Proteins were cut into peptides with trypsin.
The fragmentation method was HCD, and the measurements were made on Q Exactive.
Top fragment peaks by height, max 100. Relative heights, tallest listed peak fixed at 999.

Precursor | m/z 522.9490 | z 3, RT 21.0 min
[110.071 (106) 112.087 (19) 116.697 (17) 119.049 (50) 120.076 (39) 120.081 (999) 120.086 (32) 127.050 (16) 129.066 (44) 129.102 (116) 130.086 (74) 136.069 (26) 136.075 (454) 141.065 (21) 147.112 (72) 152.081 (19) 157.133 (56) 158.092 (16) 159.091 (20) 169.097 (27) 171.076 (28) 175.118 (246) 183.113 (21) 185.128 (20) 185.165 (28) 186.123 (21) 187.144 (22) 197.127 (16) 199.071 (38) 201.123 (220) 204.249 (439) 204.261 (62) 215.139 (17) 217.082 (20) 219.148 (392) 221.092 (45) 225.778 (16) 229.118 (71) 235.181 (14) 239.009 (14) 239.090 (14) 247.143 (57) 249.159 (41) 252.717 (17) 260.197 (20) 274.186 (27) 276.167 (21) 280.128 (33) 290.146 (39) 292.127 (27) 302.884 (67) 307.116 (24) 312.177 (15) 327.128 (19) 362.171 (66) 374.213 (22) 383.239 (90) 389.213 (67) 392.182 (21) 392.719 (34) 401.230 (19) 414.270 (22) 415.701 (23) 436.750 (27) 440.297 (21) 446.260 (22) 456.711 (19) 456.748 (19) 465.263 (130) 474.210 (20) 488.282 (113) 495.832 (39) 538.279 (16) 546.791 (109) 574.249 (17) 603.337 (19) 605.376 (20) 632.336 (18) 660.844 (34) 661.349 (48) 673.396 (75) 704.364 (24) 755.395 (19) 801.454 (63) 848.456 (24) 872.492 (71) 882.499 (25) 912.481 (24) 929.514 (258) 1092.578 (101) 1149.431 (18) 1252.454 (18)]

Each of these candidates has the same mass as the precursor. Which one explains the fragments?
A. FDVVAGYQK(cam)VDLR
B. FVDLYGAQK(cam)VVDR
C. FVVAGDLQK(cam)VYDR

B. Matches among the b and y ions: 3 for A, 17 for B and 4 for C.

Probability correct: 0.90
Labelled peaks:
| m/z | ion |
|---|---|
| 175.118 | y1 |
| 290.146 | y2 |
| 389.213 | y3 |
| 488.282 | y4 |
| 673.396 | y5 |
| 801.454 | y6 |
| 401.230 | y6(2+) |
| 872.492 | y7 |
| 436.750 | y7(2+) |
| 929.514 | y8 |
| 465.263 | y8(2+) |
| 1092.578 | y9 |
| 546.791 | y9(2+) |
| 603.337 | y10(2+) |
| 660.844 | y11(2+) |
| 247.143 | b2 |
| 362.171 | b3 |
| 158.092 | y1-NH3 |
| 392.719 | y6-NH3(2+) |
| 912.481 | y8-NH3 |
| 456.748 | y8-NH3(2+) |
| 538.279 | y9-NH3(2+) |
| 219.148 | a2 |
| 129.066 | internal-GA |
| 201.123 | internal-DL-CO |
| 221.092 | internal-YG |
| 229.118 | internal-DL |
| 292.127 | internal-YGA |
| 392.182 | internal-DLY |
| 112.087 | imm(R-NH3) |
| 120.081 | imm(F) |
| 136.075 | imm(Y) |
| 661.349 | y11(2+) isotope |